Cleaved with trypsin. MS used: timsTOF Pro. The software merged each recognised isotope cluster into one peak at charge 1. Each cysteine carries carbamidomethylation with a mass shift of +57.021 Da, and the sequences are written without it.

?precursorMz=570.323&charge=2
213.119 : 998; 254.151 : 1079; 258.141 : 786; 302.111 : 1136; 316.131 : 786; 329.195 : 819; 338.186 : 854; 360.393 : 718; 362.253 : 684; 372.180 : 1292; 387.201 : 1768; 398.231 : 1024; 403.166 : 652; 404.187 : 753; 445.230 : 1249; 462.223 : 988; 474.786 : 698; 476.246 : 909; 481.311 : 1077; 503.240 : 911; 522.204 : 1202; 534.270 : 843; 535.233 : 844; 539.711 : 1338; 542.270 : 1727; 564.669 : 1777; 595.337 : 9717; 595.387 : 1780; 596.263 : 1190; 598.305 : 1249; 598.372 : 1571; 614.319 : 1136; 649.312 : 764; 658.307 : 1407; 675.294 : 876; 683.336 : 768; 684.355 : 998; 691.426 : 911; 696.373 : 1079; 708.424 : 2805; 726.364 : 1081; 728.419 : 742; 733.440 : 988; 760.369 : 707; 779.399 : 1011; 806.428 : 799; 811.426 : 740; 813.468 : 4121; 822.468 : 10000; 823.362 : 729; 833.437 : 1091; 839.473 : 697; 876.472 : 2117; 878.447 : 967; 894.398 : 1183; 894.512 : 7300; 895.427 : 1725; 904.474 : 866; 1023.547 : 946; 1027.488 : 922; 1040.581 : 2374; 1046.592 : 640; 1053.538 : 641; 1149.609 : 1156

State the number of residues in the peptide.
It has 10 residues.

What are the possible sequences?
{"VFANISFITK": "confident, 98%"}

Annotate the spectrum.
595.337 [y5] | 614.319 [b6-H2O] | 708.424 [y6] | 779.399 [b7] | 822.468 [y7] | 876.472 [y8-NH3] | 1023.547 [y9-NH3] | 1040.581 [y9]

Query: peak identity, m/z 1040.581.
What appears at m/z 1040.581 is y9, namely the last 9 residues (FANISFITK), charge 1+.

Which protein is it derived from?
Ankyrin repeat and EF-hand domain-containing protein 1 (Ankef1, Q9D2J7), residues 492 to 501.

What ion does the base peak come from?
m/z 822.468 is due to y7, that is, the last 7 residues (NISFITK), charge 1+.